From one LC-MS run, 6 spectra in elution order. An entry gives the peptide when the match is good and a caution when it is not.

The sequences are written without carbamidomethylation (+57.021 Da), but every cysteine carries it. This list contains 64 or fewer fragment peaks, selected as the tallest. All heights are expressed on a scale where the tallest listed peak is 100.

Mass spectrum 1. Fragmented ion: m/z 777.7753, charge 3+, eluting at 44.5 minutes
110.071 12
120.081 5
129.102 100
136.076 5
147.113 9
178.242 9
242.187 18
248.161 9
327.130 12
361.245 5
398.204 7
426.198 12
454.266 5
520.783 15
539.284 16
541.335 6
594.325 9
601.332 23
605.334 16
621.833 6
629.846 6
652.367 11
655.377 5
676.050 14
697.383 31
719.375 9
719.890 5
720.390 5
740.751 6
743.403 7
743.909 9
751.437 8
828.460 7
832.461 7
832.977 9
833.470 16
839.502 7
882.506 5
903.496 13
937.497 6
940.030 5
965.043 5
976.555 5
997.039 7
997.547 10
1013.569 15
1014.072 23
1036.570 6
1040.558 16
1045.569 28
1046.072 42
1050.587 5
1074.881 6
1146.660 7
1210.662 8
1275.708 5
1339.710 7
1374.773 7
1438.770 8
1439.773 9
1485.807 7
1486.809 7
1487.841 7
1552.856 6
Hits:
#1 LKPN[Deamidated]NVLIVEGIHALNPM[Oxidation]LTK: moderate, 75%
#2 LKPNN[Deamidated]VLIVEGIHALNPM[Oxidation]LTK: very weak, 20%
Localization is not certain.
Fragment annotation (top candidate): Imm-H at 110.071, y1-H2O at 129.102, y1 at 147.113, b2 at 242.187, y2 at 248.161, internal PN[Deamidated]N at 327.130, y3 at 361.245, internal PN[Deamidated]NV at 426.198, b4 at 454.266, y9^2 at 520.783, internal PN[Deamidated]NVL at 539.284, y5-CH4SO at 541.335, y5 at 605.334, internal PN[Deamidated]NVLI at 652.367, y6-CH4SO at 655.377, y19^3 at 697.383, y6 at 719.375, y13^2 at 719.890, y13^2 iso1 at 720.390, y7 at 832.461, y15^2 at 832.977, y8-CH4SO at 839.502, y16^2 at 882.506, y8 at 903.496, y18-CH4SO^2 at 965.043, y9-CH4SO at 976.555, y18^2 at 997.039, y18^2 iso1 at 997.547, y19-CH4SO^2 at 1013.569, y19-CH4SO^2 iso1 at 1014.072, y19-H2O^2 at 1036.570, y9 at 1040.558, y19^2 at 1045.569, y19^2 iso1 at 1046.072, y11-CH4SO at 1146.660, y11 at 1210.662, y12-CH4SO at 1275.708, y12 at 1339.710, y13-CH4SO at 1374.773, y13 at 1438.770, y13 iso1 at 1439.773

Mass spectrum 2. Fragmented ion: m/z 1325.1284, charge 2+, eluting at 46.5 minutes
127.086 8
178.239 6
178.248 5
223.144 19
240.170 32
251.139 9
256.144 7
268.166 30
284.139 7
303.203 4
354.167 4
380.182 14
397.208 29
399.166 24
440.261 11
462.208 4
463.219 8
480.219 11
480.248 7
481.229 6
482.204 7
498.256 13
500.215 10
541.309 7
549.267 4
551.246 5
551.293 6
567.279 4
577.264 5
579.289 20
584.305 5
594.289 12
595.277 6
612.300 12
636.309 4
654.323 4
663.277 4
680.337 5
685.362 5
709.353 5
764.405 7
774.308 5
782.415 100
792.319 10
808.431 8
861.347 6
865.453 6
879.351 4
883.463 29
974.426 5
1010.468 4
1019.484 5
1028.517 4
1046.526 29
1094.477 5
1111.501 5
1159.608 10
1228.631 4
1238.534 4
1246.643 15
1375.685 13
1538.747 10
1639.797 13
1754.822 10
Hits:
#1 [Delta:H(2)C(2)]-QLETNPWDTYESIYTPGSTHVGK: strong, 90%
Mass error: +1.1 ppm | Cleavages seen: 18 of 22 | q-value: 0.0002
Fragment annotation: a1 at 127.086, a2 at 240.170, b2-NH3 at 251.139, internal PW-CO at 256.144, b2 at 268.166, internal PW at 284.139, y3 at 303.203, b3-NH3 at 380.182, b3 at 397.208, internal PWD at 399.166, y4 at 440.261, internal PGSTH at 480.219, b4-H2O at 480.248, b4-NH3 at 481.229, b4 at 498.256, internal PWDT at 500.215, y5 at 541.309, internal PGSTHV at 579.289, a5 at 584.305, b5-H2O at 594.289, b5-NH3 at 595.277, b5 at 612.300, internal PWDTY at 663.277, y7 at 685.362, b6 at 709.353, y8-H2O at 764.405, y8 at 782.415, internal PWDTYE at 792.319, y9-H2O at 865.453, y9 at 883.463, y18^2 at 1019.484, y10-H2O at 1028.517, y10 at 1046.526, b9-NH3 at 1094.477, b9 at 1111.501, y11 at 1159.608, y12-H2O at 1228.631, y12 at 1246.643, y13 at 1375.685, y14 at 1538.747, y15 at 1639.797, y16 at 1754.822

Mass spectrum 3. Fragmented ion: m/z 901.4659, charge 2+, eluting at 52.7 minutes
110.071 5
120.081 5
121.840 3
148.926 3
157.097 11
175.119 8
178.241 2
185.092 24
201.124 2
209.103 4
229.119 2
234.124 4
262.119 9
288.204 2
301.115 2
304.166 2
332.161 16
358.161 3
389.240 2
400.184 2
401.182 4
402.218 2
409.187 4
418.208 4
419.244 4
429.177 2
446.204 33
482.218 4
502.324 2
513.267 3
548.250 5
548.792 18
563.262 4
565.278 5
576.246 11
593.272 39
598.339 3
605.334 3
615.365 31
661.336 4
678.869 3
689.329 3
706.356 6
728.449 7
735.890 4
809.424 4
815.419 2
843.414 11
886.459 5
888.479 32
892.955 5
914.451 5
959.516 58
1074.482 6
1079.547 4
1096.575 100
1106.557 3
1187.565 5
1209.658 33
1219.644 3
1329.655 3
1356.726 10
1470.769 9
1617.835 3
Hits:
#1 [Delta:H(2)C(2)]-SAFNFIHACIPVMLR: moderate, 75%
Fragment annotation: Imm-H at 110.071, Imm-F at 120.081, a2 at 157.097, y1 at 175.119, b2 at 185.092, internal HA at 209.103, internal FN-CO at 234.124, internal FN at 262.119, y2 at 288.204, a3 at 304.166, b3 at 332.161, y3-NH3 at 402.218, internal FNF at 409.187, a4 at 418.208, y3 at 419.244, b4-NH3 at 429.177, b4 at 446.204, internal IHAC at 482.218, y9^2 at 548.792, a5 at 565.278, b5-NH3 at 576.246, b5 at 593.272, y5-NH3 at 598.339, y10^2 at 605.334, y5 at 615.365, y11^2 at 678.869, b6-NH3 at 689.329, b6 at 706.356, y6 at 728.449, y12^2 at 735.890, y13^2 at 809.424, a7 at 815.419, b7 at 843.414, a8 at 886.459, y7 at 888.479, parent-NH3^2 at 892.955, b8 at 914.451, y8 at 959.516, b9 at 1074.482, y9-NH3 at 1079.547, y9 at 1096.575, b10 at 1187.565, y10 at 1209.658, y11 at 1356.726, y12 at 1470.769, y13 at 1617.835

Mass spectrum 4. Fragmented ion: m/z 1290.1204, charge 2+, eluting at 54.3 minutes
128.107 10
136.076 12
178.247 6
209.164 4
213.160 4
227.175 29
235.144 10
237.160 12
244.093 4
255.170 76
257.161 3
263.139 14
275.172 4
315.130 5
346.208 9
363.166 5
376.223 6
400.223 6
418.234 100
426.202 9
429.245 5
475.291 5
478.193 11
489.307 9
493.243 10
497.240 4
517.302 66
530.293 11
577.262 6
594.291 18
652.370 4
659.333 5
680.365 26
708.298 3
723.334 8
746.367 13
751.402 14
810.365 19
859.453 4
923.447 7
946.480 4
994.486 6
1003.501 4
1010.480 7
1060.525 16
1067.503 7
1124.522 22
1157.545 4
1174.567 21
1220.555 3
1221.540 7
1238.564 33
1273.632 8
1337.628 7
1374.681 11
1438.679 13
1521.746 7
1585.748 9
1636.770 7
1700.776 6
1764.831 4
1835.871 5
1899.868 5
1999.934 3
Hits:
#1 [Acetyl]-LVYVYAQDFTVNGGSLSETM[Oxidation]AQK: strong, 90%
Elemental formula: C114H175N27O39S | Mass error: +0.0 ppm | Cleavages seen: 20 of 22 | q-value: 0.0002
Fragment annotation: a1 at 128.107, Imm-Y at 136.076, a2 at 227.175, internal VY-CO at 235.144, b2-H2O at 237.160, internal QD at 244.093, b2 at 255.170, y2-H2O at 257.161, internal VY at 263.139, y2 at 275.172, internal AQD at 315.130, y3 at 346.208, internal YAQ at 363.166, b3-H2O at 400.223, b3 at 418.234, internal YVY at 426.202, y4-CH4SO at 429.245, internal YAQD at 478.193, a4 at 489.307, y4 at 493.243, internal YVYA at 497.240, b4 at 517.302, y5-CH4SO at 530.293, y5-NH3 at 577.262, y5 at 594.291, a5 at 652.370, y6-CH4SO at 659.333, b5 at 680.365, y6 at 723.334, y7-CH4SO at 746.367, b6 at 751.402, y7 at 810.365, y8-CH4SO at 859.453, y8 at 923.447, y9-CH4SO at 946.480, b8 at 994.486, y10-CH4SO at 1003.501, y9 at 1010.480, y11-CH4SO at 1060.525, y10 at 1067.503, y11 at 1124.522, y12-CH4SO at 1174.567, y12-H2O at 1220.555, y12-NH3 at 1221.540, y12 at 1238.564, y13-CH4SO at 1273.632, y13 at 1337.628, y14-CH4SO at 1374.681, y14 at 1438.679, y15-CH4SO at 1521.746, y15 at 1585.748, y16-CH4SO at 1636.770, y16 at 1700.776, y17-CH4SO at 1764.831, y18-CH4SO at 1835.871, y18 at 1899.868

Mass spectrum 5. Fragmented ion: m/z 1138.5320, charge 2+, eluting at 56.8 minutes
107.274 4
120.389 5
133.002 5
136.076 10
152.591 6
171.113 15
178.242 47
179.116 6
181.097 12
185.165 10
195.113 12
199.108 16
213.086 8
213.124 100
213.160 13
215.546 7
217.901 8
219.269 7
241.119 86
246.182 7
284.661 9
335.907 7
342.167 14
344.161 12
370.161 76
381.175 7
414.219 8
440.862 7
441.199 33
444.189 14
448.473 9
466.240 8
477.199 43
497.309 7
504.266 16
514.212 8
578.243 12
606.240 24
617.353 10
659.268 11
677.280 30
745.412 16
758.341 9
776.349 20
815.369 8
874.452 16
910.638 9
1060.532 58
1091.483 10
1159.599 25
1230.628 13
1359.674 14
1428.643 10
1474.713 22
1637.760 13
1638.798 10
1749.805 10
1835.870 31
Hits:
#1 [Delta:H(2)C(2)]-DVEAPTYDEAVWEQIEEVK: strong, 85%
Mass error: -1.7 ppm | Cleavages seen: 14 of 18 | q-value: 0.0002
Fragment annotation: Imm-Y at 136.076, internal AV at 171.113, internal PT-H2O at 181.097, internal PT at 199.108, a2 at 213.124, b2 at 241.119, y2 at 246.182, a3 at 342.167, b3 at 370.161, b4 at 441.199, internal WEQ at 444.189, internal PTYD at 477.199, y4 at 504.266, internal PTYDE at 606.240, y5 at 617.353, internal PTYDEA at 677.280, y6 at 745.412, y7 at 874.452, y8 at 1060.532, y9 at 1159.599, y10 at 1230.628, y11 at 1359.674, y12 at 1474.713, y13 at 1637.760, y15 at 1835.870

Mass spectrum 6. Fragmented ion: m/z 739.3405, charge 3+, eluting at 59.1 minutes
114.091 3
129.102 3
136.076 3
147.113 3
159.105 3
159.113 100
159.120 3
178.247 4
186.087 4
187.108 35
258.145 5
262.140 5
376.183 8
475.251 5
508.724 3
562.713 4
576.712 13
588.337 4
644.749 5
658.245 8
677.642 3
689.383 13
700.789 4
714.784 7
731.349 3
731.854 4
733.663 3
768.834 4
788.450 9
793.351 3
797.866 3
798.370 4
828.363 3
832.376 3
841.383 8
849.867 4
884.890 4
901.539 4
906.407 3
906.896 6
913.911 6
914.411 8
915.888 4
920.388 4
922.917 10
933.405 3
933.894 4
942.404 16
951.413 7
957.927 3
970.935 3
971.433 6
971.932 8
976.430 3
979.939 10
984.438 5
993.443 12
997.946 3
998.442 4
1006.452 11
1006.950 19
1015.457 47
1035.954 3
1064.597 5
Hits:
#1 SVANYSDTFEYLVTLVNDK with a calcium ion in place of two protons (+37.947 Da) (unlocalised): strong, 90%
Fragment annotation: y1-H2O at 129.102, Imm-Y at 136.076, y1 at 147.113, a2 at 159.113, internal AN at 186.087, b2 at 187.108, b3 at 258.145, y2 at 262.140, y3 at 376.183, y4 at 475.251, y5 at 588.337, y6 at 689.383, parent-NH3^3 at 733.663, y7 at 788.450, y13^2 at 797.866, y13^2 iso1 at 798.370, y14-H2O^2 at 832.376, y14^2 at 841.383, y8 at 901.539, y15-H2O^2 at 913.911, y15-NH3^2 at 914.411, y15^2 at 922.917, y16-H2O^2 at 970.935, y16-NH3^2 at 971.433, y16-NH3^2 iso1 at 971.932, y16^2 at 979.939, y17-H2O^2 at 1006.452, y17-NH3^2 at 1006.950, y17^2 at 1015.457, y9 at 1064.597

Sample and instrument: The sample derives from Prevotella intermedia ATCC 25611 = DSM 20706. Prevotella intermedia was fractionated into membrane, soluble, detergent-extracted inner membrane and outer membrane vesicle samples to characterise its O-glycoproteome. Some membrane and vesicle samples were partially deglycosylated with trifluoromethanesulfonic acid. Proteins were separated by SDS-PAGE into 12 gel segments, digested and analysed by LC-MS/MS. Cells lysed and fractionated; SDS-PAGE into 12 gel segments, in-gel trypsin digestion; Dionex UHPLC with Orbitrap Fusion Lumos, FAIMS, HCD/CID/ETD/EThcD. Conditions of this sample: strain: ATCC 25611. The protease here was trypsin. Instrument used: Orbitrap Fusion Lumos. Fragmentation used: HCD.